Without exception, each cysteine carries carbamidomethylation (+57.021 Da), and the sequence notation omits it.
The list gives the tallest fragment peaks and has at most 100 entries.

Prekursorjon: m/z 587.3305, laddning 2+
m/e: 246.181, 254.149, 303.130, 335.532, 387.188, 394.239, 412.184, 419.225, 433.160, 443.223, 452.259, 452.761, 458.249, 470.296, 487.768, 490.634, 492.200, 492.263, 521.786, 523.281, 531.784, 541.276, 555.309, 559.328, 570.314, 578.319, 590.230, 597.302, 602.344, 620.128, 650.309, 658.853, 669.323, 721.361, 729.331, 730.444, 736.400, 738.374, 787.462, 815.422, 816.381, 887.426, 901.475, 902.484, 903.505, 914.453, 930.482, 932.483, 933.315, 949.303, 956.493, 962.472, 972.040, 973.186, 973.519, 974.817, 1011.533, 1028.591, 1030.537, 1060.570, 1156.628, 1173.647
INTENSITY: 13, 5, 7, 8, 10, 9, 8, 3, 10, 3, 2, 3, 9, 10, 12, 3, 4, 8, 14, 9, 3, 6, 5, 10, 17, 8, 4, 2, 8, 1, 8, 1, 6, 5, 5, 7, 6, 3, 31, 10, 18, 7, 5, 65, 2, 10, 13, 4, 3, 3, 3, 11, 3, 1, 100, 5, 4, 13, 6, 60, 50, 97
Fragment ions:
| m/z | ion |
|---|---|
| 246.18 | y_2 |
| 254.15 | b_3-H2O |
| 387.19 | b_4 |
| 394.24 | y_7(2+) |
| 470.30 | y_4-NH3 |
| 521.79 | y_10-H2O(2+) |
| 578.32 | precursor-H2O(2+) |
| 602.34 | y_5 |
| 669.32 | b_7-H2O |
| 730.44 | y_6 |
| 787.46 | y_7 |
| 902.48 | y_8 |
| 956.49 | y_9-NH3 |
| 973.52 | y_9 |
| 1060.57 | y_10 |
| 1173.65 | precursor |
Best hit: LSAN[Deamidated]GKDQIVK
Conf.: secure
Also possible: -
Modified residues: deamidation on N4; Precursor mass error: +5.4 ppm; Share of listed intensity explained: 57%; Backbone bonds with an ion: 7 of 10; Measured neutral mass: 1172.646 Da; Stretches of unproven order: D7-I9, V10-K11

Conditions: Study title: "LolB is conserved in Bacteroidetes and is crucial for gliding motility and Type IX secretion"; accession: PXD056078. The analysed material came from Flavobacterium johnsoniae. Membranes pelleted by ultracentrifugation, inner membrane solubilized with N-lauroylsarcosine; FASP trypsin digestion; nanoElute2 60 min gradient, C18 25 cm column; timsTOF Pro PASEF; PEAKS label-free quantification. Proteins were subjected to digestion with trypsin. What were the spectra measured on? timsTOF Pro.